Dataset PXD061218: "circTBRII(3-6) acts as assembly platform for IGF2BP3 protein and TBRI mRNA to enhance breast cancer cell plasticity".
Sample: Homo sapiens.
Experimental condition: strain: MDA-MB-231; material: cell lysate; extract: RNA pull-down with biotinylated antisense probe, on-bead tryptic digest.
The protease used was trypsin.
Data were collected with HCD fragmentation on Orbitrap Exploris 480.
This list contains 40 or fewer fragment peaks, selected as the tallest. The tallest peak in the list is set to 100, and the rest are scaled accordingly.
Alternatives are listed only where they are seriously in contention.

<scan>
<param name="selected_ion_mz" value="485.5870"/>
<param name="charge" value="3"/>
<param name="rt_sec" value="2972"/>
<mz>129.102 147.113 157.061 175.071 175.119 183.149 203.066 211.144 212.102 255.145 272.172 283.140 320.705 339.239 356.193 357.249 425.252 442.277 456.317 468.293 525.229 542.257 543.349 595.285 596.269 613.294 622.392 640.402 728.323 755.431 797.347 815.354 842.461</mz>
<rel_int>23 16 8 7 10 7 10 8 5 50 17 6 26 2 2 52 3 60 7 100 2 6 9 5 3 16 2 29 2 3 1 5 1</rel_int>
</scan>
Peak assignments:
* 129.102 = y(1)-H2O
* 147.113 = y(1)
* 175.071 = a(2)
* 203.066 = b(2)
* 283.140 = int PNA
* 320.705 = y(6) 2+
* 339.239 = y(3)-H2O
* 357.249 = y(3)
* 456.317 = y(4)
* 525.229 = b(5)-NH3
* 542.257 = b(5)
* 543.349 = y(5)
* 595.285 = b(6)-H2O
* 596.269 = b(6)-NH3
* 613.294 = b(6)
* 622.392 = y(6)-H2O
* 640.402 = y(6)
* 755.431 = y(7)
* 797.347 = b(8)-H2O
* 815.354 = b(8)
* 842.461 = y(8)
Candidate: SDKPNASDPSVPLK
Certainty: 99%
Modifications: none; Error: -1.4 ppm; Cleavages seen: 9 of 13; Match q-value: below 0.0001; Protein match: Mitochondrial genome maintenance exonuclease 1 (MGME1, Q9BQP7); Taxon: Homo sapiens; Residues whose order the peaks leave open: S1-D2, K3-N5, P12-L13